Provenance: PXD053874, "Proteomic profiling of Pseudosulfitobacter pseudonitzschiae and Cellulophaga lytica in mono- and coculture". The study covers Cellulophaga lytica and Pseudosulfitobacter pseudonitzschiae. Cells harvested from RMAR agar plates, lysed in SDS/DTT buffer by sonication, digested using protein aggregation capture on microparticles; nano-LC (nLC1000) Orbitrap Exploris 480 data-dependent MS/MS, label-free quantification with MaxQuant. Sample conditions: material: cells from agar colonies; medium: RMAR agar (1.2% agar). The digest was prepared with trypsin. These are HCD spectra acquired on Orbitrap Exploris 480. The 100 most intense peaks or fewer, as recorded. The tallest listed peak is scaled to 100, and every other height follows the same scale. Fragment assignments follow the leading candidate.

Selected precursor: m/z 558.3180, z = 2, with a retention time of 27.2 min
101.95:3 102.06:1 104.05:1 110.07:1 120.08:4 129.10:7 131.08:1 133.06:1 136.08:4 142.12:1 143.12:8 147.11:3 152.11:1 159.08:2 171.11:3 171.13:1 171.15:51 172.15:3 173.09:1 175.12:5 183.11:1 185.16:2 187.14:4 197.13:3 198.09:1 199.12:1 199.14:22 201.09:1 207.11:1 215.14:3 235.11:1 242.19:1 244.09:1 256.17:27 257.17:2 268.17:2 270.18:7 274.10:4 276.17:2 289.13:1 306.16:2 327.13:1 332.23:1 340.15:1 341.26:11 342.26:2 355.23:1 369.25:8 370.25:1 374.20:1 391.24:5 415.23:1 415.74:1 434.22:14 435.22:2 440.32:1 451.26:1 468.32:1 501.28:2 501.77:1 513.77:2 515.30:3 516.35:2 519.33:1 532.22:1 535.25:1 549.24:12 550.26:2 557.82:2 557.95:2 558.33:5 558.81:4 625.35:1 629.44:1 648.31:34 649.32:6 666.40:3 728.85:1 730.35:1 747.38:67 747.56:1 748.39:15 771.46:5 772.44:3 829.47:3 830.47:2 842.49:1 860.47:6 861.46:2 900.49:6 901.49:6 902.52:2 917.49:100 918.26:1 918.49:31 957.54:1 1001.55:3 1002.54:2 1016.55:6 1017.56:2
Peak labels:
ion	m/z
y1	175.12
y2	306.16
y3	434.22
y4	549.24
y5	648.31
y6	747.38
y6++	374.20
y7	860.47
y8	917.49
y9	1016.55
b2	199.14
b3	256.17
b4	369.25
b5	468.32
y2-NH3	289.13
y4-NH3	532.22
y6-NH3	730.35
a2	171.15
a4	341.26
GI-CO internal	143.12
GI internal	171.11
DQ internal	244.09
VGI internal	270.18
imm(M)	104.05
a2 13C	172.15
b3 13C	257.17
a4 13C	342.26
b4 13C	370.25
y3 13C	435.22
y5 13C	649.32
y6 13C	748.39
y8 13C	918.49
y9 13C	1017.56
Proposed peptide: VVGIVVDQMR
How sure: high
PTMs: none
Formula: C48H86N14O14S
Intensity explained: 76%
Bonds covered: 9 of 9
Protein: Type I phosphodiesterase/nucleotide pyrophosphatase (Celly_2080, F0REC6)
Taxon: Cellulophaga lytica
Neutral mass: 1114.621 Da
Termini: one end was not made by the enzyme
Order taken from the database: none